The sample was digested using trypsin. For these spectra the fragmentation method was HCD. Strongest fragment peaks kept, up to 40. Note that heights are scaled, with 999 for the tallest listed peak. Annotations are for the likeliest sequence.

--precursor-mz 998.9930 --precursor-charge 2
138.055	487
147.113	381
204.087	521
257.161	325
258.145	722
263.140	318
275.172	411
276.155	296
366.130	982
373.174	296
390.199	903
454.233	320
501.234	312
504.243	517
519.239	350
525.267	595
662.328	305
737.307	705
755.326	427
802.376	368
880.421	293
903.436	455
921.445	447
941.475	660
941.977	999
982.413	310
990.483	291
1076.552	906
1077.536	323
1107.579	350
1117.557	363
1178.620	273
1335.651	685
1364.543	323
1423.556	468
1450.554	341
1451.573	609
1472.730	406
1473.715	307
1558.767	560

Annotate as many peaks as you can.
147.113 y1, 275.172 y2, 390.199 y3, 504.243 y4, 880.421 y7, 1076.552 y9, 1335.651 y12, 1472.730 y13, 941.475 y18^2+, 454.233 b5, 525.267 b6, 662.328 b7, 921.445 b10, 1117.557 b12, 257.161 y2-H2O, 258.145 y2-NH3, 373.174 y3-NH3, 802.376 b9-H2O, 903.436 b10-H2O, 990.483 precursor-NH3^2+, 263.140 int(VY), 941.977 y18^2+ isotope

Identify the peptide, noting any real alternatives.
DPLGAAHSATPVYNVNDQK [firm, 99%]

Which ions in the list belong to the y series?
y1, y2, y3, y4, y7, y9, y12, y13 and y18.

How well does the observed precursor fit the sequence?
Theoretical m/z = 998.9898, thus error = +3.2 ppm.

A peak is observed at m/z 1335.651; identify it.
m/z: 1335.651 | Ion: y12 | Description: the last 12 residues (SATPVYNVNDQK), charge 1+

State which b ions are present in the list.
b5, b6, b7, b10 and b12.